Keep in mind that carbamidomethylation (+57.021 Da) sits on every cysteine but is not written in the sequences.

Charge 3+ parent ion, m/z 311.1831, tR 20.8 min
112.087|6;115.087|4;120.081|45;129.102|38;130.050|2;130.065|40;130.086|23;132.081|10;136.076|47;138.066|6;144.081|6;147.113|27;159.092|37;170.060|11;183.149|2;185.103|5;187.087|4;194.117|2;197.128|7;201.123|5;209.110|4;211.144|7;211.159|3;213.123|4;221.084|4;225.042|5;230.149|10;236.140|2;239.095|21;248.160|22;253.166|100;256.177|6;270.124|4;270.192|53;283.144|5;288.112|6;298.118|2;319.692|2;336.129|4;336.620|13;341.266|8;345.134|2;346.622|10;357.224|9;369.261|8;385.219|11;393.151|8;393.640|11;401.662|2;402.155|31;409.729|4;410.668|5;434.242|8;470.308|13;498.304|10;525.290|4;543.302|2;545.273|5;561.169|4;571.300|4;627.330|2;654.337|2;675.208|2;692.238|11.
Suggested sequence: LRVEWTK (confidence 99%)
Error: -1.3 ppm
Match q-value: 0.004
Measured neutral mass: 930.527 Da
Order not fixed by the main ion series: none
Interpreted peaks:
112.087|6 [immonium R-NH3];115.087|4 [none];120.081|45 [none];129.102|38 [y(1)-H2O];130.050|2 [none];130.065|40 [none];130.086|23 [y(1)-NH3];132.081|10 [none];136.076|47 [none];138.066|6 [none];144.081|6 [none];147.113|27 [y(1)];159.092|37 [immonium W];170.060|11 [none];183.149|2 [none];185.103|5 [none];187.087|4 [none];194.117|2 [none];197.128|7 [none];201.123|5 [none];209.110|4 [y(3)-NH3++];211.144|7 [none];211.159|3 [none];213.123|4 [none];221.084|4 [none];225.042|5 [none];230.149|10 [y(2)-H2O];236.140|2 [none];239.095|21 [none];248.160|22 [y(2)];253.166|100 [b(2)-NH3];256.177|6 [int RV];270.124|4 [none];270.192|53 [b(2)];283.144|5 [none];288.112|6 [none];298.118|2 [none];319.692|2 [none];336.129|4 [none];336.620|13 [none];341.266|8 [a(3)];345.134|2 [none];346.622|10 [none];357.224|9 [none];369.261|8 [b(3)];385.219|11 [int RVE];393.151|8 [none];393.640|11 [none];401.662|2 [none];402.155|31 [none];409.729|4 [y(6)++];410.668|5 [none];434.242|8 [y(3)];470.308|13 [a(4)];498.304|10 [b(4)];525.290|4 [none];543.302|2 [none];545.273|5 [y(4)-H2O];561.169|4 [none];571.300|4 [int RVEW];627.330|2 [none];654.337|2 [none];675.208|2 [none];692.238|11 [none].

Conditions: Origin (species): Arabidopsis thaliana. Conditions of this sample: material: seedlings, 3 days old; strain: Col-0; genotype: pACTIN2::FLAG-eL18y transgenic; extract: anti-FLAG immunoprecipitate; method: in-gel digest, nanoLC-MS/MS Q Exactive. Digestion was done with trypsin. Ions fragmented via HCD.